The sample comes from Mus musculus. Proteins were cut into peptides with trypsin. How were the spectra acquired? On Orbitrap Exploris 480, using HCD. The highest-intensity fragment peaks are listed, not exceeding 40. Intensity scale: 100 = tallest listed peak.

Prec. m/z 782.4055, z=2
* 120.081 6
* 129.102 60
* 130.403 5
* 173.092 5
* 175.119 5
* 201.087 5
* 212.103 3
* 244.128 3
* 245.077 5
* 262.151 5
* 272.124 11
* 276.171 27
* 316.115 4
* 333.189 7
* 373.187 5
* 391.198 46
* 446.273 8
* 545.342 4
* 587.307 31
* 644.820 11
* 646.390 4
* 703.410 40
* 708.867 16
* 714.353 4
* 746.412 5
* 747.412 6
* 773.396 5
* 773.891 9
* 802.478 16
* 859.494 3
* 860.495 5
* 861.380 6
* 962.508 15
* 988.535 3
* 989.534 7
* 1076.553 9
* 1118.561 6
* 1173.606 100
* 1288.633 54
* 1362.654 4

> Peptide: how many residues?
Its length is 14 residues.

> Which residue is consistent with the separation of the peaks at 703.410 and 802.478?
The gap comes to 99.068. The residue that fits is valine (V), residue mass 99.068.

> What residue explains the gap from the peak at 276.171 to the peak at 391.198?
Spacing 115.027 -> aspartate (D), residue mass 115.027.

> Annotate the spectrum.
175.12 y1, 262.15 y2, 333.19 y3, 446.27 y4, 545.34 y5, 646.39 y6, 703.41 y7, 802.48 y8, 962.51 y9, 1076.55 y10, 1173.61 y11, 587.31 y11^2, 1288.63 y12, 644.82 y12^2, 708.87 y13^2, 276.17 b2, 391.20 b3, 373.19 b3-18, 773.40 precursor-18^2, 773.89 precursor-17^2, 212.10 int. PN, 244.13 int. KD, 120.08 imm(F)

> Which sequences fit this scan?
1. FKDPNC(cam)VGTVLASR 99%